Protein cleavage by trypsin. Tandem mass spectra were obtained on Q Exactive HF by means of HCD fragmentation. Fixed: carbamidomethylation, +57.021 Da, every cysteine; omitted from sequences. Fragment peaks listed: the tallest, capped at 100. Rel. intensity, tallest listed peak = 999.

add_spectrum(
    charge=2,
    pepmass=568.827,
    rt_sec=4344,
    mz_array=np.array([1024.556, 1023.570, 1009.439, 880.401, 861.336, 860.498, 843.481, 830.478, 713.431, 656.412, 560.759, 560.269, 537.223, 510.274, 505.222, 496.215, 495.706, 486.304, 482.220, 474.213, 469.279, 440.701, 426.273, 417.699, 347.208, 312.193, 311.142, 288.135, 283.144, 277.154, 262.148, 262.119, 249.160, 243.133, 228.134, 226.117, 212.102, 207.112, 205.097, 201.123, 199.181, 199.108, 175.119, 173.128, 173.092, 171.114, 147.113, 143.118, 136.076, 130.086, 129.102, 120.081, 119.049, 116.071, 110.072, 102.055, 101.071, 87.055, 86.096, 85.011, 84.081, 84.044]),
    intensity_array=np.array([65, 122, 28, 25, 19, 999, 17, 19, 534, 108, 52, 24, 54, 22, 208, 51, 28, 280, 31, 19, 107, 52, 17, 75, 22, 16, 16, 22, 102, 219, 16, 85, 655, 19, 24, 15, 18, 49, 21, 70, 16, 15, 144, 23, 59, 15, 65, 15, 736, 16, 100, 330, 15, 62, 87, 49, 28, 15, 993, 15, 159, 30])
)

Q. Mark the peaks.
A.
* 860.498 = y8
* 86.096 = imm L/I
* 136.076 = imm Y
* 249.160 = a2
* 713.431 = y7
* 120.081 = imm F
* 486.304 = y4
* 277.154 = b2
* 175.119 = y1
* 1023.570 = y9
* 656.412 = y6
* 469.279 = y4-NH3
* 262.119 = FGG internal
* 228.134 = GGL internal
* 205.097 = FG internal
* 843.481 = y8-NH3
* 312.193 = LPT internal
* 199.108 = PT internal
* 171.114 = GL internal
* 143.118 = GL-CO internal

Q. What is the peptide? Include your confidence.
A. IYFGGLPTLR, 99%

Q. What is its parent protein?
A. Laminin subunit alpha-2 (LAMA2, P24043), residues 2468 to 2477.

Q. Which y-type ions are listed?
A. y1, y4, y6, y7, y8 and y9.

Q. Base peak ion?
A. For m/z 860.498, the assignment is y8: the last 8 residues (FGGLPTLR), charge 1+.